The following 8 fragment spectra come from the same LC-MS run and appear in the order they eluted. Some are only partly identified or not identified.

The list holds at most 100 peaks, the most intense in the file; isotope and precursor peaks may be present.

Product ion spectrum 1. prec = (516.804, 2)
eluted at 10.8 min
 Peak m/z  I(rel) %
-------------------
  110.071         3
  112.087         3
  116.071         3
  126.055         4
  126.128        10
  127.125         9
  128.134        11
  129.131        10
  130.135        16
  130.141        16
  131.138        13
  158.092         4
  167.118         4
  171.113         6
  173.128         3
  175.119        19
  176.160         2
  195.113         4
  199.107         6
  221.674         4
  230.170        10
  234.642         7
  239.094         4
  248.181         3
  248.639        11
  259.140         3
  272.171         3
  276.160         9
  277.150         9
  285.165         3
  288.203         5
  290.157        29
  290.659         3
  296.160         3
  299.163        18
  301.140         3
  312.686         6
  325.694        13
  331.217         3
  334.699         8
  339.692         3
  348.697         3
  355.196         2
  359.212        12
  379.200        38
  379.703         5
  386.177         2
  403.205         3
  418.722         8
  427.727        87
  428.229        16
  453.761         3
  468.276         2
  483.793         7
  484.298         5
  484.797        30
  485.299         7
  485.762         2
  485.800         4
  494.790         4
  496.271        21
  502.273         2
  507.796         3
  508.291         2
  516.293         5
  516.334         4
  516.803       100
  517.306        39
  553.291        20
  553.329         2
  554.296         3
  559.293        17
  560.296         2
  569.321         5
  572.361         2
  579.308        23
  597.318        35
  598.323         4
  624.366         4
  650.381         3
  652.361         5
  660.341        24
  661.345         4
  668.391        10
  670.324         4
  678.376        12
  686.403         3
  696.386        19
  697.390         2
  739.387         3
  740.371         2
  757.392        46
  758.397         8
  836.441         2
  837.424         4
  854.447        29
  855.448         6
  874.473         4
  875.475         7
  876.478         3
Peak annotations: -
Peptide candidates: unidentified
Part of the spectrum fits: [TMT6plex]-EHTVPPTGVNNR (3+, m/z 517.28): y1 175.119, y3 403.205, b2 496.271, y4 502.273, y5 559.293, b3 597.318, y6 660.341, b4 696.386, y7 757.392, y8 854.447

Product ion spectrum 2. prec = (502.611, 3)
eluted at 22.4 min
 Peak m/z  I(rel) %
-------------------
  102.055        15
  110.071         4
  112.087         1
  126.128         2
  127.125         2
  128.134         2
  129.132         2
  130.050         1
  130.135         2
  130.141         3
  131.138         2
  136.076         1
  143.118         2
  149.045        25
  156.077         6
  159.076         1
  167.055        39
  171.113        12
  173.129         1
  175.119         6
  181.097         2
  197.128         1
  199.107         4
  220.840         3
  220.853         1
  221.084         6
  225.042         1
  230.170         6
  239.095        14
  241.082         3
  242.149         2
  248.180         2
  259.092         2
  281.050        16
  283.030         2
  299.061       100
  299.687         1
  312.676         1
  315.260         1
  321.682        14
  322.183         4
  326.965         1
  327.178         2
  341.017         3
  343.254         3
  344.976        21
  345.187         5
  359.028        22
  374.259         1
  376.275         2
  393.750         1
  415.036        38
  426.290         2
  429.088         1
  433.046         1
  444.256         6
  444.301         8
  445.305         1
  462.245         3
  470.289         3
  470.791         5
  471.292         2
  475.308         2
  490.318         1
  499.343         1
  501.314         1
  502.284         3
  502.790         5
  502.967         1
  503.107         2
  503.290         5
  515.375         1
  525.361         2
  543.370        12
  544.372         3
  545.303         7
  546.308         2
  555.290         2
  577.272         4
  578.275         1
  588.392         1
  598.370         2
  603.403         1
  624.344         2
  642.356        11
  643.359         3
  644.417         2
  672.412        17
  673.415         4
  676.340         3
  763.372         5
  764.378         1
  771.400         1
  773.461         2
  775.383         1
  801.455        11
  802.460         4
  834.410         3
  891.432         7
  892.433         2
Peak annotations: -
Peptide candidates: unknown

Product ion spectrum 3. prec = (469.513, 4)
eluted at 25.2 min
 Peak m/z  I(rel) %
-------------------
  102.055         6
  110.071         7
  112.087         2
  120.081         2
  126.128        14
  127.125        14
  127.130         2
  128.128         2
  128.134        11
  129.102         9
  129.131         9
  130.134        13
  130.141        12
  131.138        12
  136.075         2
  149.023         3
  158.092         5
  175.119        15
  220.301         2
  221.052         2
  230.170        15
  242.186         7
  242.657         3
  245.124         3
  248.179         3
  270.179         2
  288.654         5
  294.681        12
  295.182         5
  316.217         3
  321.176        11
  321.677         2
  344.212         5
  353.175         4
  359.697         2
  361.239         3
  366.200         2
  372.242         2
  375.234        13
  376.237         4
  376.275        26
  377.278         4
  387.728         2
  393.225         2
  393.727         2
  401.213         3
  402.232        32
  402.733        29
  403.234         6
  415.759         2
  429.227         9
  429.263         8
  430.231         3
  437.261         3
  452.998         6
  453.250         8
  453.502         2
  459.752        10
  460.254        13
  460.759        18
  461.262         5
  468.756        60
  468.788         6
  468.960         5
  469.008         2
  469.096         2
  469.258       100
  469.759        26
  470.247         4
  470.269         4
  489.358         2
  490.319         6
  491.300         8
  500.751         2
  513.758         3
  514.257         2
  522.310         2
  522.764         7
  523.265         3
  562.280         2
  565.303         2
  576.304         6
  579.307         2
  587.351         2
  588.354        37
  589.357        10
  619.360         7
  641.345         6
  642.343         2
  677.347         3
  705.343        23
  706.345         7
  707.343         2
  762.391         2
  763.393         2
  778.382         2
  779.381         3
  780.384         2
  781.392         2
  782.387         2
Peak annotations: -
Peptide candidates: no reliable match

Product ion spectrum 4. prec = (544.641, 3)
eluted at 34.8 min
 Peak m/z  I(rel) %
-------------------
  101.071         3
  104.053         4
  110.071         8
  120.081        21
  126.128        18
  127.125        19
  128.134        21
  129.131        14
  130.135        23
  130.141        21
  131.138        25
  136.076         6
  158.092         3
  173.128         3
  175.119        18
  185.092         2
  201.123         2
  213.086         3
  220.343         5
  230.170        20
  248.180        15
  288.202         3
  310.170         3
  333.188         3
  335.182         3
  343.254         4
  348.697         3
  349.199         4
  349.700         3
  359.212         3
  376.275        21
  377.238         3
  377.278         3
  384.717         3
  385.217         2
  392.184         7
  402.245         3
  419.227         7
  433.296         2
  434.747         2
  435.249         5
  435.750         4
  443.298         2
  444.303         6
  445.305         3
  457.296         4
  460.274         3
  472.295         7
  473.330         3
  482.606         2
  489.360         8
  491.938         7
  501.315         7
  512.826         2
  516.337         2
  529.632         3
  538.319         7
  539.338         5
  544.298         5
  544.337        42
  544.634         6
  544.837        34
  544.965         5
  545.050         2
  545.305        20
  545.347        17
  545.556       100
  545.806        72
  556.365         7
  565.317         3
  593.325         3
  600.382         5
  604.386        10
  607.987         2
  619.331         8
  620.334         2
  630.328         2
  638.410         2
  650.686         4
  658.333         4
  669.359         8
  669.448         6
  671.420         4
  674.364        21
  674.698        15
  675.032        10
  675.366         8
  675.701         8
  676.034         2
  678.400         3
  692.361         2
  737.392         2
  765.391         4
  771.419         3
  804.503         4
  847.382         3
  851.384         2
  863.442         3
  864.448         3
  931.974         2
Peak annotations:
175.119 → y1
402.245 → y3
501.315 → y4
600.382 → y5
359.212 → b1
472.295 → b2
619.331 → b3
158.092 → y1-NH3
771.419 → b5-H2O
444.303 → a2
544.634 → precursor³⁺
101.071 → imm(Q)
104.053 → imm(M)
230.170 → whole tag
126.128 → reporter
127.125 → reporter
128.134 → reporter
129.131 → reporter
130.135 → reporter
130.141 → reporter
131.138 → reporter
445.305 → a2 iso1
544.965 → precursor³⁺ iso1
620.334 → b3 iso1
Peptide candidates:
#1 [TMT6plex]-ELM[Oxidation]IGDQVVVQR - 65%

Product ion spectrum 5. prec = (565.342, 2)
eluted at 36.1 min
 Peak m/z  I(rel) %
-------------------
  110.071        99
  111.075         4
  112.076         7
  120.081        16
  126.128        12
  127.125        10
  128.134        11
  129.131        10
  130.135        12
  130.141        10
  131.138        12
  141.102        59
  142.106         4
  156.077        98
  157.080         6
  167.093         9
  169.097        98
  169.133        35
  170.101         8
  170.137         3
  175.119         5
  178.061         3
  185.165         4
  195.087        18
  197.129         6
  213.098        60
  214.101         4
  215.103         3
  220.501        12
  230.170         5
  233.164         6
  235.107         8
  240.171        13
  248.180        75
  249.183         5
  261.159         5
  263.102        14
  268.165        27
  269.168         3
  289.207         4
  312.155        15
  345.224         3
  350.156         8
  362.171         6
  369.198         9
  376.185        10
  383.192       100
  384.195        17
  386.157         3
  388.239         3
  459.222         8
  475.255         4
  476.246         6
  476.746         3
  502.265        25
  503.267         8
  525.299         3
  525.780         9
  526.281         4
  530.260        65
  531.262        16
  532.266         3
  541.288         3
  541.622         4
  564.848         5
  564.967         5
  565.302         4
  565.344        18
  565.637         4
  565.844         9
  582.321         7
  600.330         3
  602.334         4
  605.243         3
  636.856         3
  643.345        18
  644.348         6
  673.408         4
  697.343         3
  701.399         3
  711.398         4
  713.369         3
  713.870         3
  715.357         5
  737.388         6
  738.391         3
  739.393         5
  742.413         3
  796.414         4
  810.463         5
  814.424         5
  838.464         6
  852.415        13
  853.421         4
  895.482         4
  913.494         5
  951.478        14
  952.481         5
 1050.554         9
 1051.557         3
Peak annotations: -
Peptide candidates: none found

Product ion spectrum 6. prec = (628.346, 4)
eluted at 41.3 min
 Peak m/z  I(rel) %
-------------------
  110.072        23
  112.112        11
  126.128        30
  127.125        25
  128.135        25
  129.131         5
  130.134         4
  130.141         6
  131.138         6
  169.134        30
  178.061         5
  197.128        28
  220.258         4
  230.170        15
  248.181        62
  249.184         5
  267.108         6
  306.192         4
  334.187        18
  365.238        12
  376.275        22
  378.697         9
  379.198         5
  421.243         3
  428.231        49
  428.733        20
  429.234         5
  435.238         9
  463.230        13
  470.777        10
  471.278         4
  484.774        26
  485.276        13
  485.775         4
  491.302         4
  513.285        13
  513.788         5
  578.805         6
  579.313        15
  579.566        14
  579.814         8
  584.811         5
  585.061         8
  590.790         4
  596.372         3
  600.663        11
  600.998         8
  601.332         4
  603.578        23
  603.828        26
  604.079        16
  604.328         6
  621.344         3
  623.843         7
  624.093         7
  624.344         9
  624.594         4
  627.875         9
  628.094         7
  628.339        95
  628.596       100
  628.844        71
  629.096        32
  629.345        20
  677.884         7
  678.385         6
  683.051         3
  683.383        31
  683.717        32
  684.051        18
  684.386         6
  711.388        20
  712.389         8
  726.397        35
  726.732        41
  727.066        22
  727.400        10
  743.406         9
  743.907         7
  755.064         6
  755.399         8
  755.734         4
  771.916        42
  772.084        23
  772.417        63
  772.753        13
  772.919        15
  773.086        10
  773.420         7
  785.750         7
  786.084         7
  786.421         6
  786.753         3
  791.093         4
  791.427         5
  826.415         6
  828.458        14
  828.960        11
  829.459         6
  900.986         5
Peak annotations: -
Peptide candidates: no reliable match

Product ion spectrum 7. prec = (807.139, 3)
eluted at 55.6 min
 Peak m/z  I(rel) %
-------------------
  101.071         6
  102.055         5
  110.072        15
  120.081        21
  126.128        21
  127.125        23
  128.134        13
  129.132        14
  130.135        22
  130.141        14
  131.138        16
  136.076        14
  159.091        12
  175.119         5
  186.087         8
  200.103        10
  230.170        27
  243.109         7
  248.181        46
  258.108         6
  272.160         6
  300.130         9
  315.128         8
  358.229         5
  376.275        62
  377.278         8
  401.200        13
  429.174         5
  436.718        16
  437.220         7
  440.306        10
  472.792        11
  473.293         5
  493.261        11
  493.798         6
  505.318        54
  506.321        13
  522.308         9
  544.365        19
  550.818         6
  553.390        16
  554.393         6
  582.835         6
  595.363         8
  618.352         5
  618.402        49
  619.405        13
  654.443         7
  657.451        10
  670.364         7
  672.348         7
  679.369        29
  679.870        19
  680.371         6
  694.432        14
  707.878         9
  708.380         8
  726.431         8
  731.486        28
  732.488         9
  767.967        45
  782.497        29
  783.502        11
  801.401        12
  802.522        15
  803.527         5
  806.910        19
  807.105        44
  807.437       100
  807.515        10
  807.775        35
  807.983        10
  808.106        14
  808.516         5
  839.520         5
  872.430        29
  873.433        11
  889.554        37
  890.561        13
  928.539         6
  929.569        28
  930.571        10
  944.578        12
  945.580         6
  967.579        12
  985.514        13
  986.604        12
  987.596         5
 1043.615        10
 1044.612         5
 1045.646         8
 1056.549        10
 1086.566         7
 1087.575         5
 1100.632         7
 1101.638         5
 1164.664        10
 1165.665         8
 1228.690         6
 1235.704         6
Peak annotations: -
Peptide candidates: no peptide assigned

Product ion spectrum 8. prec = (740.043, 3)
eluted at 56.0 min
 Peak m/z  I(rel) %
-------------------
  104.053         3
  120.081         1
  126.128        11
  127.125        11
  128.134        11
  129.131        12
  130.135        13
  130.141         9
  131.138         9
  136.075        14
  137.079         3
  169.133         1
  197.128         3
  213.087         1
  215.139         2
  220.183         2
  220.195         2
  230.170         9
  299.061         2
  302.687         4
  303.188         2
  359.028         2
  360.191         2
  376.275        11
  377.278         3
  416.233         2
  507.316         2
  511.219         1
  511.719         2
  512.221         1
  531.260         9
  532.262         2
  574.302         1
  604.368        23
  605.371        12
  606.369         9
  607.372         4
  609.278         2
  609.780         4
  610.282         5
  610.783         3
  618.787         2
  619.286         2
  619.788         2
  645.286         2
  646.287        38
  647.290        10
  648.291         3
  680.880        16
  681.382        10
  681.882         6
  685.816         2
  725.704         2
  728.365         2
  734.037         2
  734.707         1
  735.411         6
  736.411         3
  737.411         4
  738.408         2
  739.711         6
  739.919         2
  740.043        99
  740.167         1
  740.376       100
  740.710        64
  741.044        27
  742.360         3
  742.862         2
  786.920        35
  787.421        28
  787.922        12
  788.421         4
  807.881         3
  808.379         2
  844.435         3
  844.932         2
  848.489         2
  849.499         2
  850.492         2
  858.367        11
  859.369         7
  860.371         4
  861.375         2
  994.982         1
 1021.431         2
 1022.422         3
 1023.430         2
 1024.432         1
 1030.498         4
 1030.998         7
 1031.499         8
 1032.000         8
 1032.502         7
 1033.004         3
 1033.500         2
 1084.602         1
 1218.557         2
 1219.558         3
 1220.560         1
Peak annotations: -
Peptide candidates: not identified

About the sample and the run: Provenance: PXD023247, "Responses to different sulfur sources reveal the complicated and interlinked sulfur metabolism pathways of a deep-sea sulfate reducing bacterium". The sample derives from Oceanidesulfovibrio marinus. Conditions of this sample: run type: fraction series; strain: CS1; material: cells. Digestion was done with trypsin. Recorded with HCD fragmentation (instrument: Q Exactive Plus).